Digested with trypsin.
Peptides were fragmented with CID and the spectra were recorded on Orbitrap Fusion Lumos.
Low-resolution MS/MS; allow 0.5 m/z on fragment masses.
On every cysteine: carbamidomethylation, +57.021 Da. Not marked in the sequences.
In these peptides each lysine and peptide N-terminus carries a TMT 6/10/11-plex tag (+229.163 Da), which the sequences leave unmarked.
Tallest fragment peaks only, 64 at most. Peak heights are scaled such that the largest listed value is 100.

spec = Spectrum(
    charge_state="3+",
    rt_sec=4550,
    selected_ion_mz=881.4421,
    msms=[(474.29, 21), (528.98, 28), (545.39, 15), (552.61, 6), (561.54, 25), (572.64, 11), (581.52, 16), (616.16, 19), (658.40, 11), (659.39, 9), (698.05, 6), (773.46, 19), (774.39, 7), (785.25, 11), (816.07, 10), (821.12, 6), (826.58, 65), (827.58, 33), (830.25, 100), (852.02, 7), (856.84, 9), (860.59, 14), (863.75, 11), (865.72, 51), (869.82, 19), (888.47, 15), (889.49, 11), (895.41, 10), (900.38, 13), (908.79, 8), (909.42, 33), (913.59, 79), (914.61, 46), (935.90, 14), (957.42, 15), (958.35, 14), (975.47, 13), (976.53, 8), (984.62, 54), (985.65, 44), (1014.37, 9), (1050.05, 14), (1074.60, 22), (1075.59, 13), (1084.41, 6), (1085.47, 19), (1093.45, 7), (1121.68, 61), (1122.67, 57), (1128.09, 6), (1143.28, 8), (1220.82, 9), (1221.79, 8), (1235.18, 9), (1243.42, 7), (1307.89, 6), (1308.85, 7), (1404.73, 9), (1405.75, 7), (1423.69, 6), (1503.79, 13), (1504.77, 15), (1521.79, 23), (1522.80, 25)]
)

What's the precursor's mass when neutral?
The expression (m/z − 1.00728) × 3 evaluates to 2641.304 Da.

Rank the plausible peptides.
EDALDDSVSSSSVHASPLASSPVR - very high, 99%

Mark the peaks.
474.29 (b2) | 545.39 (y5 or b3) | 561.54 (y11(2+)) | 581.52 (b9(2+)) | 658.40 (b4) | 698.05 (y14(2+)) | 773.46 (b5) | 774.39 (b5 M+1) | 785.25 (y16(2+)) | 821.12 (b14-H2O(2+)) | 826.58 (y8) | 827.58 (y8 M+1) | 830.25 (b14(2+)) | 865.72 (b15(2+)) | 888.47 (b6) | 909.42 (b16(2+)) | 913.59 (y9) | 914.61 (y9 M+1) | 935.90 (y19(2+)) | 957.42 (b17(2+) or b7-H2O) | 975.47 (b7) | 976.53 (b7 M+1) | 984.62 (y10) | 1014.37 (b18(2+)) | 1074.60 (b8) | 1075.59 (b8 M+1) | 1085.47 (y22(2+)) | 1121.68 (y11) | 1220.82 (y12) | 1221.79 (y12 M+1) | 1307.89 (y13) | 1404.73 (b12-H2O) | 1405.75 (b12-H2O M+1) | 1503.79 (b13-H2O) | 1504.77 (b13-H2O M+1) | 1521.79 (b13) | 1522.80 (b13 M+1)

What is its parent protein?
RanBP2-like and GRIP domain-containing protein 3 (RGPD3, A6NKT7), residues 1256 to 1279 (not unique: other genes encoding it, 4).

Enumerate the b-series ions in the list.
b2, b4, b5, b6, b7, b8, b9, b13, b14, b15, b16 and b18.

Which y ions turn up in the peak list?
y8, y9, y10, y11, y12, y13, y14, y16, y19 and y22.

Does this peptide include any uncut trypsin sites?
Count: 0.